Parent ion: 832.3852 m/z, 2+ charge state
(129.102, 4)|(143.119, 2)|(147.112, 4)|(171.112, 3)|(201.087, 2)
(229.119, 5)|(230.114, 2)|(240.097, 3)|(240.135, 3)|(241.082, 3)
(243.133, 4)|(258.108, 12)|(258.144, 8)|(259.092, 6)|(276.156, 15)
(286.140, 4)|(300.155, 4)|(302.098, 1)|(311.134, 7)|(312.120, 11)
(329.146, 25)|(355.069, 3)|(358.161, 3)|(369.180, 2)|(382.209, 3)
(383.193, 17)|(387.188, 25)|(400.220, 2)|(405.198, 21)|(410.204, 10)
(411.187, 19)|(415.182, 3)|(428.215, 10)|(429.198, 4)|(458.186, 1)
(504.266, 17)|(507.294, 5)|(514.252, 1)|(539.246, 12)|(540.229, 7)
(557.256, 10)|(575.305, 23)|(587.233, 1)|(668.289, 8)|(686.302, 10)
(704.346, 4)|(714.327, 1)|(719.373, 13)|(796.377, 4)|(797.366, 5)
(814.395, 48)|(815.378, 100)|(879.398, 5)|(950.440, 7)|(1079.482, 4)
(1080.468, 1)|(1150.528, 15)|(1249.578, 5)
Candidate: GDLEVAEAC[+57.0215]PDGGFVK (confidence 90%)
Elemental formula: C71H110N18O26S
Monoisotopic mass: 1662.7559 Da
Mass error: -0.1 ppm
Bond coverage: 9 of 15
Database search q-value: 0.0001
Source protein: Lamin-C-like (LOC113501742, A0A7E5WDM1)
What each peak is:
y1: 147.112
y5: 507.294
y7: 719.373
y8: 879.398
y9: 950.440
y10: 1079.482
y11: 1150.528
y12: 1249.578
b3: 286.140
b4: 415.182
b5: 514.252
b7: 714.327
y1-H2O: 129.102
a3: 258.144
a4: 387.188

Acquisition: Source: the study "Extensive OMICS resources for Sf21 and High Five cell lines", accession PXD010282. Organisms in this study: Spodoptera frugiperda and Trichoplusia ni. Sample conditions: strain: High Five; material: cells; extract: tryptic peptides, high pH reversed-phase prefractionated; method: MaxQuant Andromeda peak list, HCD FTMS. enzyme=trypsin. Note that fragments of known charge are reported as if singly charged.